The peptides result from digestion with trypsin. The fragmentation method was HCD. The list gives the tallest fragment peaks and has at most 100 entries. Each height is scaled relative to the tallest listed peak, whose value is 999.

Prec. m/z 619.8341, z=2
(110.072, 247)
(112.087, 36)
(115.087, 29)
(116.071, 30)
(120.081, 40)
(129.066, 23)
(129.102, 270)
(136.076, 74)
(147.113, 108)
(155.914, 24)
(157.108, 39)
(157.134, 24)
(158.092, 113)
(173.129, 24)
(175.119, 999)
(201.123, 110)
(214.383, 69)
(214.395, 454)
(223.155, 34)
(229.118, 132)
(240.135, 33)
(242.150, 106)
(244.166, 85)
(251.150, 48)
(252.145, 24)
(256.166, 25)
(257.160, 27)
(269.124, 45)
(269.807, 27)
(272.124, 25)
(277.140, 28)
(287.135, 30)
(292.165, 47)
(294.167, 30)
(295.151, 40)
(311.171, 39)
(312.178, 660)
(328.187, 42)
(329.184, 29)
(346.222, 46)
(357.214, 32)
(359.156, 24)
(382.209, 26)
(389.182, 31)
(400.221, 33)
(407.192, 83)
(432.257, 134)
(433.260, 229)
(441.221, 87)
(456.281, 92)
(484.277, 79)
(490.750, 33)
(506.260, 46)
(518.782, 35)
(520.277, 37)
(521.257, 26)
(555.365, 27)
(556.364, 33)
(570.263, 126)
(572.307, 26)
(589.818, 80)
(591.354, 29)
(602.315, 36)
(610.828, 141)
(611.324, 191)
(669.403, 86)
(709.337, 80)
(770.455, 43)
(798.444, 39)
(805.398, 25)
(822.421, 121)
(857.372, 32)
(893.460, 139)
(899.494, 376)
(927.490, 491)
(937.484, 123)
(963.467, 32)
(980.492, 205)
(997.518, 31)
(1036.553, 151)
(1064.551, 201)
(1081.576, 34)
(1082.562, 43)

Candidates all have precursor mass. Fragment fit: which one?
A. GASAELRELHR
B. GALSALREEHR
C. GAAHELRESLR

Option B, GALSALREEHR. Matched ions (b and y): 6 for A, 13 for B and 4 for C.

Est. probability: 99%
Interpreted peaks:
ion	m/z
H immonium	110.072
R-NH3 immonium	112.087
b2	129.066
y1-H2O	157.108
y1-NH3	158.092
internal LS-CO	173.129
y1	175.119
internal LS	201.123
b3	242.150
y2-H2O	294.167
y2-NH3	295.151
b4-H2O	311.171
y2	312.178
b4	329.184
b5-H2O	382.209
b5	400.221
y3	441.221
y8-NH3^2	490.750
y4	570.263
p-H2O^2	610.828
p-NH3^2	611.324
b7	669.403
y5-NH3	709.337
a8	770.455
b8	798.444
y6-NH3	822.421
y7-NH3	893.460
a9	899.494
b9	927.490
y8-NH3	980.492
y8	997.518
a10	1036.553
b10	1064.551